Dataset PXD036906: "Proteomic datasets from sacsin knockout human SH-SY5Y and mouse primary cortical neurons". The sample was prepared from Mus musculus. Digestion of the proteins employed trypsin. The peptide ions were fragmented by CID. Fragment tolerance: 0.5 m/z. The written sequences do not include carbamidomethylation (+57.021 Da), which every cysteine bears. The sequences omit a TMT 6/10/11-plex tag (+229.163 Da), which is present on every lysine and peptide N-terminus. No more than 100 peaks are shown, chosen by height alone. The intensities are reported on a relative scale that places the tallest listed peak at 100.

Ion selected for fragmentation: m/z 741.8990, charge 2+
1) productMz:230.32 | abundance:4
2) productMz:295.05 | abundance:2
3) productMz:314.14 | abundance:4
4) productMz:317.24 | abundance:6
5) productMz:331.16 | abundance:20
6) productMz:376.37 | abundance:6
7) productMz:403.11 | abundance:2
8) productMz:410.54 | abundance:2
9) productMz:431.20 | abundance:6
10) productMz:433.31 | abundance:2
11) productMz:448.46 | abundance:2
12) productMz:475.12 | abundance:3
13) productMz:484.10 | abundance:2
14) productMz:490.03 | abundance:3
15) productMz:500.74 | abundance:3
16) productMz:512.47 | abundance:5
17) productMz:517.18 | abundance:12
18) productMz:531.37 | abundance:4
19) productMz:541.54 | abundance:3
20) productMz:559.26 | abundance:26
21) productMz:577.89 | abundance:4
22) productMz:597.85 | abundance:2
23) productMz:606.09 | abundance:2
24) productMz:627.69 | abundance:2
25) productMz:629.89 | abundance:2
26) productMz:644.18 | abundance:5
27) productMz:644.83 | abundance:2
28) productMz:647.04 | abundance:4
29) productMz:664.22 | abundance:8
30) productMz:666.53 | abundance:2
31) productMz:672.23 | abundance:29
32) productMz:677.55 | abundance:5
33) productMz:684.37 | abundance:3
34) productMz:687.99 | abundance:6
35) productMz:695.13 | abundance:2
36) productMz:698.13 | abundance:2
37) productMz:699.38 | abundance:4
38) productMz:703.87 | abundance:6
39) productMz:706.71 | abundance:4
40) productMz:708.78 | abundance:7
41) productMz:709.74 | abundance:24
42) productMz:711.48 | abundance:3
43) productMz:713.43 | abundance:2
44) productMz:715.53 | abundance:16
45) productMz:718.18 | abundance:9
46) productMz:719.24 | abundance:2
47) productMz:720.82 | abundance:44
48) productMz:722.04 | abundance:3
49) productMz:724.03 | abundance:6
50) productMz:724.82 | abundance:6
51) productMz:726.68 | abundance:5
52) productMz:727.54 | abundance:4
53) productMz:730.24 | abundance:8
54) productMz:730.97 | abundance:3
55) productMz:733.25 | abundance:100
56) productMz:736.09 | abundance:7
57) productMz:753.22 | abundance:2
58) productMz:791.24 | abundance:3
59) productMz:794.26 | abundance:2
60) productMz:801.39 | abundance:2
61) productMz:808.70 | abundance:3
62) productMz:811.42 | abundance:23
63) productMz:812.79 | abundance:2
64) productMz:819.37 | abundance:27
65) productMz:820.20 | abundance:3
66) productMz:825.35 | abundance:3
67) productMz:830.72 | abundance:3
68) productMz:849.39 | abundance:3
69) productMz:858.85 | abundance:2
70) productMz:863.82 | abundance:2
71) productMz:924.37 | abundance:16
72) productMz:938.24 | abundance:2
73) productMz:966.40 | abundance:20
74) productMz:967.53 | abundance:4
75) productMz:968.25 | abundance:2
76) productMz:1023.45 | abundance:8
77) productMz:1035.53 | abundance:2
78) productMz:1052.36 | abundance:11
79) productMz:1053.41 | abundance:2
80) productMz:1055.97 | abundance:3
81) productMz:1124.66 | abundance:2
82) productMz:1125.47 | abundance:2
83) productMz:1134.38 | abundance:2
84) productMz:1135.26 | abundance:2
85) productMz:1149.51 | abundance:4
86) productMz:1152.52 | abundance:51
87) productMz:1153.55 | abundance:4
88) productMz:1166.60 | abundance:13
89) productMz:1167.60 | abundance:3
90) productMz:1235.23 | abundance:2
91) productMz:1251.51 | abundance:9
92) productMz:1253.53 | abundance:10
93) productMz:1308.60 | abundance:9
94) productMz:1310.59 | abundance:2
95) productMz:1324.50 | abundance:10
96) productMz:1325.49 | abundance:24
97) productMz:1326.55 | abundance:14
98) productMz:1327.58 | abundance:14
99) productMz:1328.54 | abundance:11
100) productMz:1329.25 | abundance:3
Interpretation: SNQIFFGEVGR
Reliability: 0.99
Other possibilities: nothing close
Mods: only the fixed ones
Molecular formula: C64[13C]4H104N17[15N]O19
Precursor error: +0.3 ppm
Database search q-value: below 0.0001
Observed mass: 1481.783 Da
Order taken from the database: none
Ions assigned:
  331.16 y3
  517.18 y5
  664.22 y6
  811.42 y7
  924.37 y8
  1052.36 y9
  1166.60 y10
  317.24 b1
  431.20 b2
  559.26 b3
  672.23 b4
  819.37 b5
  966.40 b6
  1023.45 b7
  1152.52 b8
  1251.51 b9
  1308.60 b10
  314.14 y3-NH3
  794.26 y7-NH3
  1149.51 y10-NH3
  801.39 b5-H2O
  733.25 precursor-H2O^2+
  820.20 b5 M+1
  967.53 b6 M+1
  1053.41 y9 M+1
  1153.55 b8 M+1
  1167.60 y10 M+1